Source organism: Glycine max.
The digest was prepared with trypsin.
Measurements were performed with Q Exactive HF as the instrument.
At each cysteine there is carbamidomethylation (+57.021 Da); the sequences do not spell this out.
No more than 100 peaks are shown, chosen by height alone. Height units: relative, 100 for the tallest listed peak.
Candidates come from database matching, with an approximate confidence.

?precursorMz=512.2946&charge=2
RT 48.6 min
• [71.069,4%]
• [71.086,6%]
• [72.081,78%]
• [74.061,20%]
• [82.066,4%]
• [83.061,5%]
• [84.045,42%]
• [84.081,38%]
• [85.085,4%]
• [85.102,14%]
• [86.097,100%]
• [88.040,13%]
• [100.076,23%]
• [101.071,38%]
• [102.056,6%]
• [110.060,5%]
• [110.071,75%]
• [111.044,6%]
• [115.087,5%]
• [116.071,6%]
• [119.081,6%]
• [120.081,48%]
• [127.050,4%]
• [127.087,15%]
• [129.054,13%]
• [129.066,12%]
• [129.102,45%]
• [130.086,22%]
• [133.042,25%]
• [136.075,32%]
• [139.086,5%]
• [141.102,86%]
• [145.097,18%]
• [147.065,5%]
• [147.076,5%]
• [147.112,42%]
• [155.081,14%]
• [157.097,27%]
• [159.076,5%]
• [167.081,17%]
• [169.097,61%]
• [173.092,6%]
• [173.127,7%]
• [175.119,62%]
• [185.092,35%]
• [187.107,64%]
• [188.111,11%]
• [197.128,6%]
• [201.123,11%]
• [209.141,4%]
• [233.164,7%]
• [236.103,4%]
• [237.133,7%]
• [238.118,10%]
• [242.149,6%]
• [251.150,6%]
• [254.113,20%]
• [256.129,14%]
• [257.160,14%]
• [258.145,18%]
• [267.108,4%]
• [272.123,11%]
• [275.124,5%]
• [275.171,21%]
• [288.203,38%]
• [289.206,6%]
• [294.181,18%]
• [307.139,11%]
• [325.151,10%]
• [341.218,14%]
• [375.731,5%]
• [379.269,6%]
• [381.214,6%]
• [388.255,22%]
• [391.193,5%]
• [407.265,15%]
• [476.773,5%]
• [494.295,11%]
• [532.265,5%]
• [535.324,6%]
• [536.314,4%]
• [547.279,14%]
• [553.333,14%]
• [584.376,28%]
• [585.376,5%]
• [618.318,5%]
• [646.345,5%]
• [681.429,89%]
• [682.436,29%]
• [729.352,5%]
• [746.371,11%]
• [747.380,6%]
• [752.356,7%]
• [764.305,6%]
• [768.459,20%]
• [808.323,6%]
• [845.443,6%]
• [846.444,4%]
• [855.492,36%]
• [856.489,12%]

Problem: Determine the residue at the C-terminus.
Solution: Lysine (K).

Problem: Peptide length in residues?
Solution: It contains 10 residues.

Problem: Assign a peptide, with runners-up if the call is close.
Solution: APSSPPVIQK (confident)

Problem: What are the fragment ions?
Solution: 147.112 y1 +K, 275.171 y2 +Q, 388.255 y3 +I, 584.376 y5 +PV, 681.429 y6 +P, 341.218 y6++, 768.459 y7 +S, 855.492 y8 +S, 476.773 y9++ +P, 169.097 b2 +AP, 256.129 b3 +S, 129.102 y1-H2O, 130.086 y1-NH3, 257.160 y2-H2O, 258.145 y2-NH3, 375.731 y7-H2O++, 238.118 b3-H2O, 325.151 b4-H2O, 618.318 b7-H2O, 141.102 a2, 254.113 int(PSS-H2O), 272.123 int(PSS), 294.181 int(PPV), 381.214 int(SPPV), 407.265 int(PPVI), 535.324 int(PPVIQ), 72.081 imm. V, 84.045 imm. Q-NH3, 84.081 imm. K-NH3, 86.097 imm. L/I, 101.071 imm. Q, 85.085 imm. K-NH3 isotope, 585.376 y5 isotope, 682.436 y6 isotope, 856.489 y8 isotope

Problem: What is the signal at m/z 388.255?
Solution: mz=388.255; ion=y3; description=the last 3 residues (IQK), charge 1+

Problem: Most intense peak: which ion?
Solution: m/z 86.097 = imm. L/I; the immonium ion of leucine or isoleucine.

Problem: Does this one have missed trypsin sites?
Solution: None.

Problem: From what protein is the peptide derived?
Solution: RRM domain-containing protein (LOC100799014, I1JQ98), residues 288 to 297.